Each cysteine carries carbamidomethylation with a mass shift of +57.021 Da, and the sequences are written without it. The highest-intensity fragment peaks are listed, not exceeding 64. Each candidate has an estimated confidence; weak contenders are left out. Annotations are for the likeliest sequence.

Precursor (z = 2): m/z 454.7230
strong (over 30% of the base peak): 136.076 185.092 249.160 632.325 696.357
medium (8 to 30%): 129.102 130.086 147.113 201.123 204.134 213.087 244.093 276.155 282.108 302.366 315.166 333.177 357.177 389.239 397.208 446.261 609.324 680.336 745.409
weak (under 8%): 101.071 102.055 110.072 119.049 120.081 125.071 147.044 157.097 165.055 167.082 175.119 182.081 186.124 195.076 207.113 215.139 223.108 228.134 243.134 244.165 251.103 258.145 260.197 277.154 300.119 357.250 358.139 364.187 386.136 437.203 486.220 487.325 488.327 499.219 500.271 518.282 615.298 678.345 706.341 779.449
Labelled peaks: Imm-E = 102.055, y1-H2O = 129.102, y1-NH3 = 130.086, Imm-Y = 136.076, y1 = 147.113, a2 = 185.092, y2-H2O = 186.124, b2-H2O = 195.076, y2 = 204.134, b2 = 213.087, internal LE-CO = 215.139, internal SY-CO = 223.108, internal LE = 243.134, internal YL-CO = 249.160, internal SY = 251.103, internal YL = 277.154, b3-H2O = 282.108, b3 = 300.119, y3-H2O = 315.166, y3 = 333.177, internal SYL = 364.187, y7^2 = 397.208, y4 = 446.261, y5 = 609.324, y6-H2O = 678.345, y6 = 696.357
Top hit: DPSYLEGK (99%)
Modified residues: none
Calculated monoisotopic mass: 907.4287 Da
Share of listed intensity explained: 61%
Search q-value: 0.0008
Observed mass: 907.431 Da
Residues whose order the peaks leave open: none

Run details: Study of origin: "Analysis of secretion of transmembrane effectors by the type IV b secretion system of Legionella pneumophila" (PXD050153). Sample organism: Legionella pneumophila. The proteins underwent trypsin digestion. Setup: Q Exactive, HCD.